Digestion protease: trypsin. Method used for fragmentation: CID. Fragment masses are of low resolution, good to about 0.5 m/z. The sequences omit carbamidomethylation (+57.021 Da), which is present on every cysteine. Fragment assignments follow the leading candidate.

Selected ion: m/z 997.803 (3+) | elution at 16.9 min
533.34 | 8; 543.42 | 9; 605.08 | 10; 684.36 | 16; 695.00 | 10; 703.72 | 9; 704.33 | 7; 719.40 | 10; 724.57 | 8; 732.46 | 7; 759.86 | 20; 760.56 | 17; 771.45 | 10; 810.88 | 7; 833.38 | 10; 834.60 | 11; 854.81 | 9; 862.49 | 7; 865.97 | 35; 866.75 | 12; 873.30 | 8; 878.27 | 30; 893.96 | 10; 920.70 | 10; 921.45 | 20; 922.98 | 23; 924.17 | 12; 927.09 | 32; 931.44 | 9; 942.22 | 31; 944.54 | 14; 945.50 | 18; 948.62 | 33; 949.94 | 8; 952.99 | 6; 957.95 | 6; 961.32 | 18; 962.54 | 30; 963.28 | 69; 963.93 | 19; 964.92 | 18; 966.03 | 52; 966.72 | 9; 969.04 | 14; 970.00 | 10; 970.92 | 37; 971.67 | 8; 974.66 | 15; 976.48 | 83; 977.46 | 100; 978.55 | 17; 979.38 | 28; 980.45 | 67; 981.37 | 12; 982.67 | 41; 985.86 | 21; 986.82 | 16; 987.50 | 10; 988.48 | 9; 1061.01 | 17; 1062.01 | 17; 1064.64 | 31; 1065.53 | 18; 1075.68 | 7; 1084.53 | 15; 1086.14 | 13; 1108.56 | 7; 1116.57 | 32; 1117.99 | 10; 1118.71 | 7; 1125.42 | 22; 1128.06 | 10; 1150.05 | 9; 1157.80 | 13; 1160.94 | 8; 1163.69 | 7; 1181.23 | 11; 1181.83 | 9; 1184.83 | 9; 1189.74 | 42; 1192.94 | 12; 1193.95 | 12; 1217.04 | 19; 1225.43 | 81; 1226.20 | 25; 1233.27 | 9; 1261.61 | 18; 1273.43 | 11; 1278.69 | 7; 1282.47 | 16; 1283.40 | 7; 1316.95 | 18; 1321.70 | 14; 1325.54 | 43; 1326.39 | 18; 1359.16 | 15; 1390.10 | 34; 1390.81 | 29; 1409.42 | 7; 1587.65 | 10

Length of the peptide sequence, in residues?
It contains 27 residues.

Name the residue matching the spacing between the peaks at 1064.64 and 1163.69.
The two peaks differ by 99.05; this matches valine (V), residue mass 99.07.

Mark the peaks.
- b5, 543.42
- y13++, 703.72
- y6, 732.46
- y14++, 759.86
- y7, 833.38
- y16++, 865.97
- y17++, 922.98
- y25+++, 927.09
- y18++, 987.50
- y19++, 1061.01
- y10, 1064.64
- y10 13C, 1065.53
- y20++, 1125.42
- y11, 1163.69
- y21++, 1189.74
- y22++, 1225.43
- b11, 1261.61
- b24-H2O++, 1278.69
- y24++, 1325.54
- y25++, 1390.10
- b26++, 1409.42

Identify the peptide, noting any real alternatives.
NVESIAEQM[Oxidation]ENPDLKNVGSSTGEKNER
Chance of being right: 99%

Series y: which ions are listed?
y6, y7, y10, y11, y13, y14, y16, y17, y18, y19, y20, y21, y22, y24 and y25.